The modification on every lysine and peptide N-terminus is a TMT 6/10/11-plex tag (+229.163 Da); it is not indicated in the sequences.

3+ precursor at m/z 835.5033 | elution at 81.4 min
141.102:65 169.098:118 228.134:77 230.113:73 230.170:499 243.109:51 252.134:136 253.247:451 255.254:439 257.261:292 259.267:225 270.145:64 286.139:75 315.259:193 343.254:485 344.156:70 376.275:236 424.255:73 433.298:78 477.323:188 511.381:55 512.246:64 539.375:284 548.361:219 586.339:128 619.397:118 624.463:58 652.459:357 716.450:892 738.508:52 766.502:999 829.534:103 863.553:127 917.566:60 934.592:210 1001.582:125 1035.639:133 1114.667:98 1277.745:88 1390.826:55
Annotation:
- 141.102: int(PA-CO)
- 169.098: int(PA)
- 228.134: int(IN)
- 230.113: int(TQ)
- 230.170: cleaved tag
- 243.109: int(QN)
- 252.134: int(PAT-H2O)
- 270.145: int(PAT)
- 286.139: int(IGD)
- 315.259: a1
- 343.254: b1
- 344.156: int(TQN)
- 376.275: y1
- 424.255: int(PVIN)
- 477.323: y2
- 511.381: a3
- 512.246: int(PATQN)
- 539.375: b3
- 548.361: y3
- 619.397: y4
- 624.463: a4
- 652.459: b4
- 716.450: y5
- 738.508: a5
- 766.502: b5
- 829.534: y6
- 863.553: b6
- 917.566: b7-NH3
- 934.592: b7
- 1001.582: y8
- 1035.639: b8
- 1114.667: y9
- 1277.745: b10
- 1390.826: b11
Candidates, best first:
  IPVINPATQNIIGDIPAATK, 99%
PTMs: only the fixed ones
Formula: C108[13C]8H196N26[15N]2O32
Calculated mass: 2503.4780 Da
Intensity explained: 80%
Bonds covered: 16 of 19
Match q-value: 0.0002
Protein match: Aminoaldehyde dehydrogenase 2, peroxisomal (AMADH2, Q93YB2)
Residues: 25-44
Precursor neutral mass: 2503.488 Da
Order not shown by the fragments: P2-V3, Q9-N10, G13-D14

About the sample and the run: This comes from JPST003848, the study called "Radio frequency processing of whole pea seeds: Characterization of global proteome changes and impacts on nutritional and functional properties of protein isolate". Taxon: Lathyrus oleraceus subsp. oleraceus. The sample: material: seed protein isolate. Digest: trypsin. Spectra were acquired on Q Exactive.